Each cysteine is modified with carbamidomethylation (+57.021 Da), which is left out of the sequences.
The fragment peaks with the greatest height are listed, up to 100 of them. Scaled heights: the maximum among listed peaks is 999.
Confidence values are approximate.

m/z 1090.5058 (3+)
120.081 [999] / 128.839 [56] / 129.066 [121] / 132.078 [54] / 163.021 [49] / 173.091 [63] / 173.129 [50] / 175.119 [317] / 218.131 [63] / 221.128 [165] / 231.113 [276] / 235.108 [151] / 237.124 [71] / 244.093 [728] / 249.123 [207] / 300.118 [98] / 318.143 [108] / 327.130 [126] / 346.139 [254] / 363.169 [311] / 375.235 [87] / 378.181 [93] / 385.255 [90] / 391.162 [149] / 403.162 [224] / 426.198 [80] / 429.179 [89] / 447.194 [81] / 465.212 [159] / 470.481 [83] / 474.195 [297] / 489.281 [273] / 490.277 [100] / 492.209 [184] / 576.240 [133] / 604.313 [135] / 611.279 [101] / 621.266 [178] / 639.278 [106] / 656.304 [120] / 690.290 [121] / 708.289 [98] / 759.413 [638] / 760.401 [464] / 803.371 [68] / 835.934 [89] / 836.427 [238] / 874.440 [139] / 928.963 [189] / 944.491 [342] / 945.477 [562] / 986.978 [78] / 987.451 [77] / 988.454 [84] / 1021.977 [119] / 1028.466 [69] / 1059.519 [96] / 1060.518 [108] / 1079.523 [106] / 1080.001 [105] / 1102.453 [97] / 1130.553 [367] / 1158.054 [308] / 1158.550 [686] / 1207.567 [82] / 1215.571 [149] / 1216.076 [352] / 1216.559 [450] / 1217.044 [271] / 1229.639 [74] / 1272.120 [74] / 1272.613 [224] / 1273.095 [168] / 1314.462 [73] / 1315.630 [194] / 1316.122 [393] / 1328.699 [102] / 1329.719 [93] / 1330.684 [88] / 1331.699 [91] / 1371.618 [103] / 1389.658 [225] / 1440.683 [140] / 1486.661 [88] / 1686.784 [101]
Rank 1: AGDFTFSIDGTN(+0.98)ADADRADVVADANGVNNTVR
Confidence in the match: likely
Observed mass: 3268.496 Da
Fragment ions:
120.081 imm. F
129.066 b2
175.119 y1
221.128 int FT-28
231.113 int FT-18
235.108 int FS
244.093 b3
249.123 int FT
363.169 a4
375.235 y3
391.162 b4
474.195 b5-18
489.281 y4
492.209 b5
621.266 b6-18
639.278 b6
708.289 b7-18
759.413 y7
835.934 y16(2+)
928.963 y18(2+)
944.491 y9
1059.519 y10
1060.518 y10 13C
1079.523 y21(2+)
1130.553 y11
1158.550 y23(2+)
1207.567 y24-17(2+)
1216.076 y24(2+)
1229.639 y12
1272.613 y25(2+)
1316.122 y26(2+)
1328.699 y13
1389.658 y27(2+)

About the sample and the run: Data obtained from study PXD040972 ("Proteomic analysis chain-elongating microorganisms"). The digestion used trypsin. Which instrument and fragmentation? Q Exactive and HCD.